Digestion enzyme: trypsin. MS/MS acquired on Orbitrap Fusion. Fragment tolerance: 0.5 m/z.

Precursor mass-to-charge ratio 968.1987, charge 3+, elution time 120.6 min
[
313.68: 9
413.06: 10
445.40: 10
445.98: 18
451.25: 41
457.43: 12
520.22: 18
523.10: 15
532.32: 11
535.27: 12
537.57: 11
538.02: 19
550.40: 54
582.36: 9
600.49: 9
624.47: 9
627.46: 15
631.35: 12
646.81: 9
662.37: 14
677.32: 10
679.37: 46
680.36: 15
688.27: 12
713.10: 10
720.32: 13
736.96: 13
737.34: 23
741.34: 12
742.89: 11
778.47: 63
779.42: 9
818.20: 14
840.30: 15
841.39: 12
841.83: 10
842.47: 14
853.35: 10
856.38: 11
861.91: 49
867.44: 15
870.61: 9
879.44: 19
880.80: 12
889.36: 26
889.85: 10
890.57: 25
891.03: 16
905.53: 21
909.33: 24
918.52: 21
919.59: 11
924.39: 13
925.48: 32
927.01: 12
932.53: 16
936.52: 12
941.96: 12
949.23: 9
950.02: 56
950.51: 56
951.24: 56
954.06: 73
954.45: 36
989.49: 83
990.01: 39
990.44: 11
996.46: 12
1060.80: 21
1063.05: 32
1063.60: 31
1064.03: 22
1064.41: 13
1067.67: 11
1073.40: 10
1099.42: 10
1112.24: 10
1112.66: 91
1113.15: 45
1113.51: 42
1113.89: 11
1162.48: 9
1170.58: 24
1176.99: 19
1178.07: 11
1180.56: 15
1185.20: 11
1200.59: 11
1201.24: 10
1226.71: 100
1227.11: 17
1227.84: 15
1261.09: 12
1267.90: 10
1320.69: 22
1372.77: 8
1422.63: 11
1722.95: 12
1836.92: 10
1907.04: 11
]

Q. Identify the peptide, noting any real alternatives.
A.
- [TMTpro]-SYETAQDAPDGLAVLAAFVEVK[TMTpro] | fairly high

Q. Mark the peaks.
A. 451.25 = y1, 532.32 = y2-H2O, 550.40 = y2, 662.37 = y3-NH3, 679.37 = y3, 680.36 = y3 isotope, 720.32 = b11 2+, 778.47 = y4, 779.42 = y4 isotope, 856.38 = b5, 861.91 = b14 2+, 867.44 = y14 2+, 918.52 = b15 2+, 925.48 = y5, 954.06 = b16 2+, 989.49 = b17 2+, 996.46 = y6, 1063.05 = b18 2+, 1067.67 = y7, 1099.42 = b7, 1112.66 = b19 2+, 1170.58 = b8, 1176.99 = b20 2+, 1180.56 = y8, 1226.71 = b21 2+, 1722.95 = b14, 1907.04 = b16

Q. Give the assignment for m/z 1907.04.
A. Identity of m/z 1907.04: b16 - the first 16 residues (SYETAQDAPDGLAVLA), charge 1+.

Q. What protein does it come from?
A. Carbonic anhydrase (CA6, F7GGG0), residues 152 to 173 (not unique: other genes encoding it, 1).

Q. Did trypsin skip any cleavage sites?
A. No.

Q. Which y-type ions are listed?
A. y1, y2, y3, y4, y5, y6, y7, y8 and y14.